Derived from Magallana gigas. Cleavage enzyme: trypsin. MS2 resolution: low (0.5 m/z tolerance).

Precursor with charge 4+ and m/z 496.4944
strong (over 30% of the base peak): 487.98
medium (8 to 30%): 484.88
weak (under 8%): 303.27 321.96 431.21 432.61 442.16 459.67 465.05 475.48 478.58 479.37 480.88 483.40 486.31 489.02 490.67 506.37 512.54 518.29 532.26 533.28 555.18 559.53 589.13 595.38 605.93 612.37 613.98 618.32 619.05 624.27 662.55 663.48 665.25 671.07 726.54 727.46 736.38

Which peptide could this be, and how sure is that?
- ISKEDC(cam)DKYALQTQQR (confident, 99%)

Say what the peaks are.
y3 (431.21); y4 (532.26); b10^2 (605.93); b11^2 (662.55); b12^2 (726.54); b12^3 (484.88); y4+i (533.28)

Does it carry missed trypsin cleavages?
After K3 and K8; 2 in total.

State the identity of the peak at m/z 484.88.
The peak at m/z 484.88 comes from b12^3, that is, the first 12 residues (ISKEDCDKYALQ), charge 3+.